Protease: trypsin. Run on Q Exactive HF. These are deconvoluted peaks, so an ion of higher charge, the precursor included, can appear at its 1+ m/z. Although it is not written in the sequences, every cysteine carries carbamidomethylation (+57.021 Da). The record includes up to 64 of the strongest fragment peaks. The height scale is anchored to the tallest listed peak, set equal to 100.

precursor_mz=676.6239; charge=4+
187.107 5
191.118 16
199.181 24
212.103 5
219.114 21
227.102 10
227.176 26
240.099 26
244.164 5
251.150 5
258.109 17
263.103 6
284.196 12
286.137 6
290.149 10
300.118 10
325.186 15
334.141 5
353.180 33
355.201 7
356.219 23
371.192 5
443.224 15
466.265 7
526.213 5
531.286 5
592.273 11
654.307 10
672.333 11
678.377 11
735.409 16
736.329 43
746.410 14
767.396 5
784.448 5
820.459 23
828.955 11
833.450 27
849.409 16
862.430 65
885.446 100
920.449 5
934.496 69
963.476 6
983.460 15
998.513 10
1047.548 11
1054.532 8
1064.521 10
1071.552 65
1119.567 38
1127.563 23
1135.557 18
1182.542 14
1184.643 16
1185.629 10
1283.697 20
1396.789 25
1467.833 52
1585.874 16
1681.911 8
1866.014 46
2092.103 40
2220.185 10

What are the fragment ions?
199.181 [int. IL-CO]; 227.102 [int. PE]; 227.176 [int. IL]; 240.099 [b2-H2O+]; 244.164 [y2+]; 251.150 [int. LH]; 258.109 [b2+]; 284.196 [int. VAL]; 286.137 [int. DVA]; 300.118 [int. PSD]; 353.180 [b3-H2O+]; 371.192 [b3+]; 466.265 [y13+++]; 526.213 [int. PEPSD]; 746.410 [y7+]; 820.459 [b7-H2O+]; 833.450 [y8+]; 934.496 [y9+]; 1054.532 [y10-NH3+]; 1071.552 [y10+]; 1119.567 [b10-H2O+]; 1184.643 [y11+]; 1283.697 [y12+]; 1396.789 [y13+]; 1467.833 [y14+]; 1681.911 [y16+]; 1866.014 [y18+]; 2092.103 [y20+]; 2220.185 [y21+]

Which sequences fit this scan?
EQILKPEPSDVALVLHTSGTTSRPK, 99%

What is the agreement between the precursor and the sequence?
The mass error is +2.3 ppm, as the calculated m/z is 676.6223.

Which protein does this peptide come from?
Peroxisomal-coenzyme A synthetase (VDGE_00221, A0A444RWW6), residues 156 to 180 (shared; other genes: 1).

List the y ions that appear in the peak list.
y2, y7, y8, y9, y10, y11, y12, y13, y14, y16, y18, y20 and y21.